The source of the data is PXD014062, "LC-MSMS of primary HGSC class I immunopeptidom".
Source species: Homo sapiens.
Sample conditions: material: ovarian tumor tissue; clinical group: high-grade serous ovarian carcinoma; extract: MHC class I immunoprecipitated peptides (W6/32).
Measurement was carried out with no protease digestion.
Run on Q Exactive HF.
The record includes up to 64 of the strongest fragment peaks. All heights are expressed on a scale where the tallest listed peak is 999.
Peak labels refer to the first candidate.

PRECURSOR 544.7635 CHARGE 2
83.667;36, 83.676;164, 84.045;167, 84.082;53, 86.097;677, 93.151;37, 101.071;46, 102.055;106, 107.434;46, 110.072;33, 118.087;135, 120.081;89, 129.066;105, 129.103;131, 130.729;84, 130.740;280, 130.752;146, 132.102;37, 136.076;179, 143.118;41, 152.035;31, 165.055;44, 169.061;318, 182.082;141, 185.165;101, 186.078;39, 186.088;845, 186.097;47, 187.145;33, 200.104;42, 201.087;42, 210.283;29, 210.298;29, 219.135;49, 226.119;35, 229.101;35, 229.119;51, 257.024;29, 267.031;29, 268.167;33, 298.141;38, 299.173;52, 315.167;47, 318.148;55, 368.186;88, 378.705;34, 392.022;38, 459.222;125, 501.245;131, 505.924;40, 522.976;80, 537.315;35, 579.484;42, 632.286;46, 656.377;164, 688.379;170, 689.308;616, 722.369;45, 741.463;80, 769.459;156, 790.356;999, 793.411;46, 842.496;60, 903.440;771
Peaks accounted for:
y1: 182.082
y3: 501.245
y4: 632.286
y5: 689.308
y6: 790.356
y7: 903.440
b2: 186.088
b3: 299.173
b2-NH3: 169.061
imm Q-NH3: 84.045
imm L/I: 86.097
imm Q: 101.071
imm Y: 136.076
Top candidate: GQLTGMYRY (prob. 99%)
PTMs: none; Monoisotopic mass: 1087.5121 Da; Error: +0.4 ppm; Intensity explained: 58%; Backbone bonds with an ion: 6 of 8; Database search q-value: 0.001; Source protein: Pre-mRNA-processing-splicing factor 8 (PRPF8, Q6P2Q9); Taxon: Homo sapiens; Neutral mass: 1087.512 Da; Residues whose order the peaks leave open: G1-Q2, Y7-R8